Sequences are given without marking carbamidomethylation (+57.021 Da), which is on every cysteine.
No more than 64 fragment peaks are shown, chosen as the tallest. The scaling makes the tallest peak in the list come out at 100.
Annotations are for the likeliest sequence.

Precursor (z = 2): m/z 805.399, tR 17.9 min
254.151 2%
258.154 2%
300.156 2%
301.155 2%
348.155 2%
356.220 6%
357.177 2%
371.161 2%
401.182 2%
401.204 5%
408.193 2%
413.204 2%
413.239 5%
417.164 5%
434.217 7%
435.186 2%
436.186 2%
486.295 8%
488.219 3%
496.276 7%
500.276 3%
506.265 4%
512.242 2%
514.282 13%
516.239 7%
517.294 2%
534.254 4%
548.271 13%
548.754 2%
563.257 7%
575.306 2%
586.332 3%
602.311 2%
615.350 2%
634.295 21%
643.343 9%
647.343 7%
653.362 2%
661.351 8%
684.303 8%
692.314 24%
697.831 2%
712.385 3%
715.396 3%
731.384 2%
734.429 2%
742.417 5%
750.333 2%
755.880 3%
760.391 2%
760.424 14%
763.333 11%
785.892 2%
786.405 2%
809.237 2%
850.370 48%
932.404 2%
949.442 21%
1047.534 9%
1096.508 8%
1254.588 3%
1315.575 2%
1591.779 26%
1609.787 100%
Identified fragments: 434.217 -> y3 +CVR, 563.257 -> y4 +E, 634.295 -> y5 +A, 763.333 -> y6 +E, 850.370 -> y7 +S, 949.442 -> y8 +V, 1096.508 -> y9 +F, 548.754 -> y9^2+, 1254.588 -> y11 +GT, 692.314 -> y12^2+ +E, 356.220 -> b3 +LLE, 413.239 -> b4 +G, 514.282 -> b5 +T, 661.351 -> b6 +F, 760.424 -> b7 +V, 1047.534 -> b10 +SEA, 932.404 -> y8-17, 496.276 -> b5-18, 643.343 -> b6-18, 742.417 -> b7-18, 1609.787 -> precursor, 300.156 -> LEG internal, 401.204 -> LEGT internal, 417.164 -> SEAE internal, 435.186 -> EGTF internal
Potential peptides:
- LLEGTFVSEAECVR	0.99
Formula: C69H112N18O24S | Monoisotopic mass: 1608.7818 Da | Bonds covered: 10 of 13 | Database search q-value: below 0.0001 | Source protein: Serine/threonine-protein kinase ENV7 (ENV7, Q12003) | Residues: 135-148 | Taxon: Saccharomyces cerevisiae | Order not shown by the fragments: C12-R14

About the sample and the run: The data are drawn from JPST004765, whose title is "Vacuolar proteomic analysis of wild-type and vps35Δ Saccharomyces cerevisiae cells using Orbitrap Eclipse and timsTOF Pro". This sample is of Saccharomyces cerevisiae origin. Experimental condition: strain: BY4741; material: isolated vacuoles; genotype: wild type; time: stationary phase. Protease for the digest: trypsin.